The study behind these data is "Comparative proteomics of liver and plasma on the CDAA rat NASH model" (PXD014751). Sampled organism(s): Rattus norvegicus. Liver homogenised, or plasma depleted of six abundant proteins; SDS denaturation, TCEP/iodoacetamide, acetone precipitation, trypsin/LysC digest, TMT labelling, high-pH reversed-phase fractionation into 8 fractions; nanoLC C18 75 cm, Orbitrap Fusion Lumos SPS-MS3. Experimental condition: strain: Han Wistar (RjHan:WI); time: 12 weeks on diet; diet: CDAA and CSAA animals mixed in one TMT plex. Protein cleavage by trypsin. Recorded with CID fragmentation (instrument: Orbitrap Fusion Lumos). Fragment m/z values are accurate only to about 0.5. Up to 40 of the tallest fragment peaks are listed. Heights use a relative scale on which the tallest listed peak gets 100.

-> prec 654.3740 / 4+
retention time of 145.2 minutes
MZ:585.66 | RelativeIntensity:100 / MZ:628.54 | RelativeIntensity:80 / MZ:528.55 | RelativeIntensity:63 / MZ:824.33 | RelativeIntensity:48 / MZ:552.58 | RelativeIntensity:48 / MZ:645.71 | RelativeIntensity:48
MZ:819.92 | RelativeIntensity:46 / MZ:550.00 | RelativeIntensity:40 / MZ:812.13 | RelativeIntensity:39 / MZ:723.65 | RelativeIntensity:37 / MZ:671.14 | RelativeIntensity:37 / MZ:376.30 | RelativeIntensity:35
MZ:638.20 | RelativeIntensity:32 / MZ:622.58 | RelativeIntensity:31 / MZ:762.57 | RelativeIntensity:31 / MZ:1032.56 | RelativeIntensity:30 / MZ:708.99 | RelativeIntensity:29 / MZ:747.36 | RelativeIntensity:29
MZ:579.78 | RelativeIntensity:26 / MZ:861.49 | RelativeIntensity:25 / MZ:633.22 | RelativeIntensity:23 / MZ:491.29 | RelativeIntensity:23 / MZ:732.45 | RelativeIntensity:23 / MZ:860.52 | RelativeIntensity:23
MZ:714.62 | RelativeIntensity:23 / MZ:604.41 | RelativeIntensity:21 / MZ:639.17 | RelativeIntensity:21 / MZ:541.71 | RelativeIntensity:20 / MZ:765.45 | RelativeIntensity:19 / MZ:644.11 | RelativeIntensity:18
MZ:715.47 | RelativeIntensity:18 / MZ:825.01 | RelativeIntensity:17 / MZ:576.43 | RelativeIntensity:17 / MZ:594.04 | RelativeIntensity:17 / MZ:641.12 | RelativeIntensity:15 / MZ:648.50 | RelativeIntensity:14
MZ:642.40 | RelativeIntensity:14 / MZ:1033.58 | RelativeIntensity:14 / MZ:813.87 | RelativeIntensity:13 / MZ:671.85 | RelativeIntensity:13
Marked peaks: 376.30 y1, 491.29 y2, 604.41 y3, 732.45 y4, 861.49 y5, 723.65 y8++, 528.55 y9+++, 860.52 b5, 1032.56 b7, 552.58 b10+++, 671.14 b13+++, 708.99 b14+++, 747.36 b15+++, 576.43 b8-H2O++, 1033.58 b7 isotope
Top hit: [TMT6plex]-LQLFEGDHQK[TMT6plex]VEQLDK[TMT6plex]
How sure: near certain, 99%
PTMs: a TMT 6/10/11-plex tag on the N-terminus, a TMT 6/10/11-plex tag on K10 and a TMT 6/10/11-plex tag on K16
Calculated monoisotopic mass: 2613.4735 Da
Bond coverage: 9 of 15
Source protein: Adenylosuccinate lyase (Adsl, A6HSY1)
Species: Rattus norvegicus
Cleavage: one end was not made by the enzyme
Stretches of unproven order: L1-E5, G6-D7, Q9-K10